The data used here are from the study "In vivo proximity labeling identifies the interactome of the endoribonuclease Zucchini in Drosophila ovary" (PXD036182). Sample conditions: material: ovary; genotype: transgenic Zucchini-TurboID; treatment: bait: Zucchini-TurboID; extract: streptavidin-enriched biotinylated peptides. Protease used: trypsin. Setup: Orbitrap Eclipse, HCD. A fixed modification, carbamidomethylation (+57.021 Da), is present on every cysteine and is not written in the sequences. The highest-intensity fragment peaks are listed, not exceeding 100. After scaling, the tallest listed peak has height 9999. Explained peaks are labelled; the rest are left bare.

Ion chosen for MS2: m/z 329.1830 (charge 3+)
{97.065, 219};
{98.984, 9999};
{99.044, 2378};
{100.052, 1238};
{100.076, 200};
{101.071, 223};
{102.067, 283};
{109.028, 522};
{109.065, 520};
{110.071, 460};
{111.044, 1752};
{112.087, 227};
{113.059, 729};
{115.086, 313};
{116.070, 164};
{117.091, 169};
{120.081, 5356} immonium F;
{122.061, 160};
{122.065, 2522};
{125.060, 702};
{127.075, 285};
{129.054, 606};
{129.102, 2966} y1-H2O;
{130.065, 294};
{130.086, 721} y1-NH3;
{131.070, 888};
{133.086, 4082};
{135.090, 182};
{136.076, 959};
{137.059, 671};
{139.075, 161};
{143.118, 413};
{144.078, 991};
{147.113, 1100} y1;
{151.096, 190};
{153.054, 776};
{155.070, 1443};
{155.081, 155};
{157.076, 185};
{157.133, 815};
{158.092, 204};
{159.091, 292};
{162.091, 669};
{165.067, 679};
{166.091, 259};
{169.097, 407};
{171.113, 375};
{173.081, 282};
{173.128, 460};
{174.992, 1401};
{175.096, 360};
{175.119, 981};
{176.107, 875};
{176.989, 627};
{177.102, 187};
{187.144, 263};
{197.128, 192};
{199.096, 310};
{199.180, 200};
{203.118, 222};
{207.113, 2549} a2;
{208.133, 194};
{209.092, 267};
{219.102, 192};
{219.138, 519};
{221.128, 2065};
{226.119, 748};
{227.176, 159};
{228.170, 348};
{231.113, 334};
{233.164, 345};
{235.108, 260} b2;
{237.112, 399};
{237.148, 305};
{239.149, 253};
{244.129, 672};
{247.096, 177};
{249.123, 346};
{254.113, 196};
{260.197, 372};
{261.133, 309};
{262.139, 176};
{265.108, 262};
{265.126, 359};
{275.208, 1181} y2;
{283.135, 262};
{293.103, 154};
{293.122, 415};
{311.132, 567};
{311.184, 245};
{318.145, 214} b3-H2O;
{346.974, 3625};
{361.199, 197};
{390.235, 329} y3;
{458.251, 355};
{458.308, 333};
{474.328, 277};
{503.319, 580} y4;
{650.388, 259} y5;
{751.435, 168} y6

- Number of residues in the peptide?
  Peptide length = 8 residues.

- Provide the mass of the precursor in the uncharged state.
  With 1.00728 as the proton mass, (m/z − 1.00728) × 3 = 984.527 Da.

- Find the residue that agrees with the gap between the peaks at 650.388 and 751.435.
  Taking the difference yields 101.047, in agreement with threonine (T), residue mass 101.048.

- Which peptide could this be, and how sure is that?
  SFTFLDKK
Confidence: confident
Runners-up: -

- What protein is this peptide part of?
  Large ribosomal subunit protein eL24 (RpL24, Q9VJY6), residues 28 to 35.